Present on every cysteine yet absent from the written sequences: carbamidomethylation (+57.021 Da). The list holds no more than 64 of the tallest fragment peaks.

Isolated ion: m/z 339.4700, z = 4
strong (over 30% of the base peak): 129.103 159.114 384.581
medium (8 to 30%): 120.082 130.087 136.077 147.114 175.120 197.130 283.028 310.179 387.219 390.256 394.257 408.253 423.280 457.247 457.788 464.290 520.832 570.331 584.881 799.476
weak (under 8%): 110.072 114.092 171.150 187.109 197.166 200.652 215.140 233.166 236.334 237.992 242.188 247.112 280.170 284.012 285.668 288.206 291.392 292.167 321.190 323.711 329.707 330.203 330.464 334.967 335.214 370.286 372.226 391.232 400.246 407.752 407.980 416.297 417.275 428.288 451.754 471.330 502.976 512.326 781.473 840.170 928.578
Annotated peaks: 147.114: y1 +K; 310.179: y2 +Y; 457.247: y3 +F; 570.331: y4 +L; 285.668: y4++; 799.476: y6 +TK; 400.246: y6++; 464.290: y7++ +K; 520.832: y8++ +I; 584.881: y9++ +K; 390.256: y9+++; 423.280: y10+++ +V; 187.109: b2 +SV; 428.288: b4 +KI; 129.103: y1-H2O; 130.087: y1-NH3; 292.167: y2-H2O; 781.473: y6-H2O; 391.232: y6-H2O++; 159.114: a2; 334.967: prec-H2O++++; 335.214: prec-NH3++++; 242.188: internal-KI; 370.286: internal-KIK; 471.330: internal-KIKT; 120.082: imm F; 136.077: imm Y
Peptide candidates:
1. SVKIKTKLFYK, 99%
Molecular formula: C66H111N15O15
Monoisotopic mass: 1353.8384 Da
Share of listed intensity explained: 64%
Taxon: Homo sapiens
Measured neutral mass: 1353.851 Da
Residues whose order the peaks leave open: T6-K7

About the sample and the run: In terms of species, the sample is from Homo sapiens. The enzyme used for digestion was trypsin. Ions fragmented via HCD.